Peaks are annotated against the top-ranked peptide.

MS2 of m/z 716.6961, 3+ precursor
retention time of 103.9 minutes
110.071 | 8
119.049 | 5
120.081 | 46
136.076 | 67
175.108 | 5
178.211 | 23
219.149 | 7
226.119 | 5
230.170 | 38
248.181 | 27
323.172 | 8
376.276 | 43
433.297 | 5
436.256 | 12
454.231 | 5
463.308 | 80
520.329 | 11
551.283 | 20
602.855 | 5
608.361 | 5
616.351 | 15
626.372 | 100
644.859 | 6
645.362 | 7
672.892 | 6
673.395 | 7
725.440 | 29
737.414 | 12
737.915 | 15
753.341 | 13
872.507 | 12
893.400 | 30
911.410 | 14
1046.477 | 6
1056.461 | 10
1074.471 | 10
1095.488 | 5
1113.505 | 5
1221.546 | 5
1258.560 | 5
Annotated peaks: y1+ 376.276 | y2+ 463.308 | y3+ 626.372 | y4+ 725.440 | y5+ 872.507 | b11+ 1113.505 | y3-H2O+ 608.361 | b11-H2O+ 1095.488 | b12-H2O+ 1258.560 | a2+ 175.108 | internal PQ 226.119 | internal PPQ 323.172 | internal PPQL 436.256 | internal PQLD 454.231 | internal PPQLD 551.283 | immonium F 120.081 | immonium Y 136.076 | intact tag 230.170
Proposed sequence: TTPPQLDSDGTYFVYSK[TMT6plex] - highly likely, 90%
Mods: a TMT 6/10/11-plex tag on K17
Elemental formula: C95[13C]4H147N20[15N]O32
Theoretical neutral mass: 2147.0626 Da
Error: +1.8 ppm
Cleavages seen: 6 of 16
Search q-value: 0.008
Neutral mass: 2147.066 Da
Stretches of unproven order: T1-T11

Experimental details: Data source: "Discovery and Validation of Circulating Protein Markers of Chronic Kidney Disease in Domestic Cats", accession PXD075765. Species of origin: Felis catus. Automated serum protein digestion on a liquid handler; nano RP-LC (C18, 50 cm, 180 min) on Orbitrap Fusion Lumos, positive DDA with HCD; cohort 2 used Vanquish Neo and FAIMS Pro (CV -45/-60/-75 V). The digesting enzyme was trypsin. Recorded on Orbitrap Fusion Lumos.